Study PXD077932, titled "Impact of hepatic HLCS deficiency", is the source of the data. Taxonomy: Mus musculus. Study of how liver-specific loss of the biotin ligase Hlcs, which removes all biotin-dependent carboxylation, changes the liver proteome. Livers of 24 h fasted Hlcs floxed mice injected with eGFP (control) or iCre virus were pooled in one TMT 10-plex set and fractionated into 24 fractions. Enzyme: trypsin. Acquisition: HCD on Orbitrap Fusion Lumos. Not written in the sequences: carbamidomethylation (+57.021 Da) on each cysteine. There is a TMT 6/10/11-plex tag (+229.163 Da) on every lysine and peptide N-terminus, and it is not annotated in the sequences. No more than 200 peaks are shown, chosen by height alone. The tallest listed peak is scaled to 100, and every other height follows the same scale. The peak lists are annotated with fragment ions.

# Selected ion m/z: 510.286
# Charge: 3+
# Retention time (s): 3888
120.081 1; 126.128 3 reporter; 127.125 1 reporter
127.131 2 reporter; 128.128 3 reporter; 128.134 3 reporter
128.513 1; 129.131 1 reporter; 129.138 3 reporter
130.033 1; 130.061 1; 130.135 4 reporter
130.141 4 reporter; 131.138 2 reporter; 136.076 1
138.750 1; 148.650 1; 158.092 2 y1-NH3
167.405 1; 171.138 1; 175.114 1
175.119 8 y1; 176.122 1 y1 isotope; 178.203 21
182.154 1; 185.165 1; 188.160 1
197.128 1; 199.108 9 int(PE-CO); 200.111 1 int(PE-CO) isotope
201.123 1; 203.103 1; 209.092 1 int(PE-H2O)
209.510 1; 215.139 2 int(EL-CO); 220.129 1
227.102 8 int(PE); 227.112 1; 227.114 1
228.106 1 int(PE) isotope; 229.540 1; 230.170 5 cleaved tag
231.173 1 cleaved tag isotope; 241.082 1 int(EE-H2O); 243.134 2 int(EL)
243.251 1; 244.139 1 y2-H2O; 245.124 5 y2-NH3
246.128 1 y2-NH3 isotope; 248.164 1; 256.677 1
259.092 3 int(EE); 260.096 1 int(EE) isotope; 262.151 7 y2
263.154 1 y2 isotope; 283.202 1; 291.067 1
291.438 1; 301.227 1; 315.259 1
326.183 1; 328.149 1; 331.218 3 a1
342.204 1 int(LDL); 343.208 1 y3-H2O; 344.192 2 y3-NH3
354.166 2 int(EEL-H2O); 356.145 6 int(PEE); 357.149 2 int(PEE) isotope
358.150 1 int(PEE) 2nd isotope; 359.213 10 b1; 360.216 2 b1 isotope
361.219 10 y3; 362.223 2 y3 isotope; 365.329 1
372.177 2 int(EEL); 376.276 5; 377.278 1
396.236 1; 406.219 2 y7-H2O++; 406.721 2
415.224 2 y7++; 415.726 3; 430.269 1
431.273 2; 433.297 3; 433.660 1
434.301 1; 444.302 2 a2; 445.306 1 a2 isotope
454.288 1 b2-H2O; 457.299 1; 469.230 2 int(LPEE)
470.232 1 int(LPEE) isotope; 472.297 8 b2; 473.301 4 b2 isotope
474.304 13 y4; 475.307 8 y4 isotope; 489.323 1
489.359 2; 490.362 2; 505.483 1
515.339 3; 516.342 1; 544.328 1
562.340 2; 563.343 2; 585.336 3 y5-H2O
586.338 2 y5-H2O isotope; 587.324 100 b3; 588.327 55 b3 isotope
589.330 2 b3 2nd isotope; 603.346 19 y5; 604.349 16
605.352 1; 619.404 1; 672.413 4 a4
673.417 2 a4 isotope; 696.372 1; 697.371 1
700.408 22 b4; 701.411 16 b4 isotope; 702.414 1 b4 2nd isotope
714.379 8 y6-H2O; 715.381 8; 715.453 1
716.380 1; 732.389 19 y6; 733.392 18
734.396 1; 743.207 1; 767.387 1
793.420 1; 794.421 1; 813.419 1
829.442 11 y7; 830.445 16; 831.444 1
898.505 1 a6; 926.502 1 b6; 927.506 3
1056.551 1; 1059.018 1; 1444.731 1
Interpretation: ELDLPEELVSR
Match probability: 0.99
Other candidates: none found
Mods: only the fixed ones
Bonds covered: 10 of 10
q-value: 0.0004
From protein: GMP synthase [glutamine-hydrolyzing] (Gmps, Q3THK7)
Protein positions: 425-435
Protein's organism: Mus musculus
Observed mass: 1527.836 Da
Order not shown by the fragments: none